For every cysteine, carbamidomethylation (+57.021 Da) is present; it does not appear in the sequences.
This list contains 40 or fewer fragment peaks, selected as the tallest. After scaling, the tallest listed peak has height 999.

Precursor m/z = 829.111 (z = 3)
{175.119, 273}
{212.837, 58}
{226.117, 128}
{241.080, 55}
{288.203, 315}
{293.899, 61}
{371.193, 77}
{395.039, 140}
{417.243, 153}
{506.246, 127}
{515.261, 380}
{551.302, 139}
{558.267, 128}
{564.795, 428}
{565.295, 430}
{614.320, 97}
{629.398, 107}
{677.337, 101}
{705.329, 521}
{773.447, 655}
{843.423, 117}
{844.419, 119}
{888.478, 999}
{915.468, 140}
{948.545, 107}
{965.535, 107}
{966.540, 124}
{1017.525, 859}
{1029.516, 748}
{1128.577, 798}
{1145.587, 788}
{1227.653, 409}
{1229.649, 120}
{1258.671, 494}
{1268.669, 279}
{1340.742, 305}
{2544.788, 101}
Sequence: SVYAHFPINVVIQEN[Deamidated]GSLVEIR (near certain)
PTMs: deamidation on N15
Calculated monoisotopic mass: 2484.3013 Da
Explained intensity: 85%
Bonds covered: 14 of 21
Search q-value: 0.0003
Observed mass: 2484.311 Da
Stretches of unproven order: S1-H5, P7-I8, G16-S17, L18-V19
Marked peaks:
{175.119, 273} = y1
{212.837, 58} = n/a
{226.117, 128} = n/a
{241.080, 55} = n/a
{288.203, 315} = y2
{293.899, 61} = n/a
{371.193, 77} = internal IQE
{395.039, 140} = n/a
{417.243, 153} = y3
{506.246, 127} = b9-H2O²⁺
{515.261, 380} = b9²⁺
{551.302, 139} = n/a
{558.267, 128} = b5
{564.795, 428} = b10²⁺
{565.295, 430} = b10²⁺ isotope
{614.320, 97} = b11²⁺
{629.398, 107} = y5
{677.337, 101} = a6
{705.329, 521} = b6
{773.447, 655} = y7
{843.423, 117} = n/a
{844.419, 119} = n/a
{888.478, 999} = y8
{915.468, 140} = b8
{948.545, 107} = n/a
{965.535, 107} = n/a
{966.540, 124} = n/a
{1017.525, 859} = y9
{1029.516, 748} = b9
{1128.577, 798} = b10
{1145.587, 788} = y10
{1227.653, 409} = b11
{1229.649, 120} = n/a
{1258.671, 494} = y11
{1268.669, 279} = n/a
{1340.742, 305} = b12
{2544.788, 101} = n/a

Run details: The material is from Mus musculus. Recorded for this sample: strain: LLCsr; tumor type: lung cancer; extract: membrane-enriched fraction. Digestion: trypsin. Instrument and fragmentation method: Q Exactive, HCD.